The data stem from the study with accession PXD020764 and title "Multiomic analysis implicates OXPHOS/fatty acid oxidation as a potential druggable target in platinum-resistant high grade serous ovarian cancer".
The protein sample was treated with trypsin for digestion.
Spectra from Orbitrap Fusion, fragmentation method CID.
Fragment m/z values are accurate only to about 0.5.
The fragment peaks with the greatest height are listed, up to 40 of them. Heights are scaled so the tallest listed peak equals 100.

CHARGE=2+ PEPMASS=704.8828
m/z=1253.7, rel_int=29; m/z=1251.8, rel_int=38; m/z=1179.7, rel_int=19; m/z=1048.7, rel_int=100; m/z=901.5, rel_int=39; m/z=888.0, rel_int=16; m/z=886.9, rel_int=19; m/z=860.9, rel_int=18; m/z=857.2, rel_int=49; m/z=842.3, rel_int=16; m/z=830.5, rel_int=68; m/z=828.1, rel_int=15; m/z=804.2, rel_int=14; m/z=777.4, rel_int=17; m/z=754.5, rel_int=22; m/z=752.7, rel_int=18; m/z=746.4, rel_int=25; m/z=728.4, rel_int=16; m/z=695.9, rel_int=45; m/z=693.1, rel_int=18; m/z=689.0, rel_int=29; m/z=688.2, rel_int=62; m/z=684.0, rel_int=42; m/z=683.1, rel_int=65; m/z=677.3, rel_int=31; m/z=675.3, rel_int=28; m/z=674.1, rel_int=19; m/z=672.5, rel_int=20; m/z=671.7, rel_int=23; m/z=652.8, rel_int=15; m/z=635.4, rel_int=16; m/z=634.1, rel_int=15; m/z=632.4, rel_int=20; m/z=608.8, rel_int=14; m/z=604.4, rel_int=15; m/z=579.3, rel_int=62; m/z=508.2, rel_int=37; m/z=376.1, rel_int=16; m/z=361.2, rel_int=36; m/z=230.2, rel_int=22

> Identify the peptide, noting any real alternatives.
(tmt)-MFAPTK(ac)TWR
Reliability: 95%

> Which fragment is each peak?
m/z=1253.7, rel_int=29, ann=none; m/z=1251.8, rel_int=38, ann=none; m/z=1179.7, rel_int=19, ann=none; m/z=1048.7, rel_int=100, ann=y_8; m/z=901.5, rel_int=39, ann=y_7; m/z=888.0, rel_int=16, ann=none; m/z=886.9, rel_int=19, ann=none; m/z=860.9, rel_int=18, ann=none; m/z=857.2, rel_int=49, ann=none; m/z=842.3, rel_int=16, ann=none; m/z=830.5, rel_int=68, ann=y_6; m/z=828.1, rel_int=15, ann=none; m/z=804.2, rel_int=14, ann=none; m/z=777.4, rel_int=17, ann=b_5; m/z=754.5, rel_int=22, ann=none; m/z=752.7, rel_int=18, ann=none; m/z=746.4, rel_int=25, ann=none; m/z=728.4, rel_int=16, ann=none; m/z=695.9, rel_int=45, ann=parent-H2O++; m/z=693.1, rel_int=18, ann=none; m/z=689.0, rel_int=29, ann=none; m/z=688.2, rel_int=62, ann=none; m/z=684.0, rel_int=42, ann=none; m/z=683.1, rel_int=65, ann=none; m/z=677.3, rel_int=31, ann=none; m/z=675.3, rel_int=28, ann=none; m/z=674.1, rel_int=19, ann=none; m/z=672.5, rel_int=20, ann=none; m/z=671.7, rel_int=23, ann=none; m/z=652.8, rel_int=15, ann=none; m/z=635.4, rel_int=16, ann=none; m/z=634.1, rel_int=15, ann=none; m/z=632.4, rel_int=20, ann=y_4; m/z=608.8, rel_int=14, ann=none; m/z=604.4, rel_int=15, ann=none; m/z=579.3, rel_int=62, ann=b_3; m/z=508.2, rel_int=37, ann=b_2; m/z=376.1, rel_int=16, ann=none; m/z=361.2, rel_int=36, ann=y_2 or b_1; m/z=230.2, rel_int=22, ann=none

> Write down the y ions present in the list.
y4, y6, y7 and y8.

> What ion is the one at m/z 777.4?
It is b_5 at m/z 777.4: the first 5 residues (MFAPT), charge 1+.

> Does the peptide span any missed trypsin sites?
It has none.

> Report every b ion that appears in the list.
b2, b3 and b5.